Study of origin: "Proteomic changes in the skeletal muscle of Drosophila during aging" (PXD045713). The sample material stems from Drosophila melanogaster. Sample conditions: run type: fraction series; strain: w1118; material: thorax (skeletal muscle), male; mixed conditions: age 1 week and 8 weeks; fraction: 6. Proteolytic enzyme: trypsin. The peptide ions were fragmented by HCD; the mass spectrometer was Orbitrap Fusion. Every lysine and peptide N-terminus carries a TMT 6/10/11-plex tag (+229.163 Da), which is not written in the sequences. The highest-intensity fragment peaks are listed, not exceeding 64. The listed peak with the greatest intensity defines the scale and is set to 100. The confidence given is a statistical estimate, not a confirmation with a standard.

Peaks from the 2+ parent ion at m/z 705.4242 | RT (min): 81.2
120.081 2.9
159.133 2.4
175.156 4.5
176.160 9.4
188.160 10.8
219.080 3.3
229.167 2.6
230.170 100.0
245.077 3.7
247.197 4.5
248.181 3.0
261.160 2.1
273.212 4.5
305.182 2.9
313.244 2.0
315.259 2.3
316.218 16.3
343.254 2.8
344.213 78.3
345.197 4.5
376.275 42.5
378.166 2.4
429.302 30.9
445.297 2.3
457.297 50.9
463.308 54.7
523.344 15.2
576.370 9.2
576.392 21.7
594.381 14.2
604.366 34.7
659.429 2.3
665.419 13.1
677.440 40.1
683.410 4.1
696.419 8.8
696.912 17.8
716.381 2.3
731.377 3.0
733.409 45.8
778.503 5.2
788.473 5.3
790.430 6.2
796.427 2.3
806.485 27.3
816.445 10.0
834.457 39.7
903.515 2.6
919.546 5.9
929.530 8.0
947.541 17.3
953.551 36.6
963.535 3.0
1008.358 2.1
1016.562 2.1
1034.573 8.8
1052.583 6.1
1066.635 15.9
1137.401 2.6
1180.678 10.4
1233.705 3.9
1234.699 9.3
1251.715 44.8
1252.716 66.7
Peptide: NLFETISK (confidence 99%)
Calculated monoisotopic mass: 1408.8332 Da | Intensity explained: 73% | Measured neutral mass: 1408.834 Da | Order not fixed by the main ion series: none
Matched peaks:
- y1 +K, 376.275
- y2 +S, 463.308
- y3 +I, 576.392
- y4 +T, 677.440
- y5 +E, 806.485
- y6 +F, 953.551
- y7 +L, 1066.635
- b1 +N, 344.213
- b2 +L, 457.297
- b3 +F, 604.366
- b4 +E, 733.409
- b5 +T, 834.457
- b6 +I, 947.541
- b7 +S, 1034.573
- y2-H2O, 445.297
- y4-H2O, 659.429
- y5-H2O, 788.473
- b4-NH3, 716.381
- b5-H2O, 816.445
- b6-H2O, 929.530
- b7-H2O, 1016.562
- a1, 316.218
- a2, 429.302
- a3, 576.370
- a6, 919.546
- precursor-H2O++, 696.419
- precursor-NH3++, 696.912
- internal-LF, 261.160
- internal-FET, 378.166
- imm F, 120.081
- intact tag, 230.170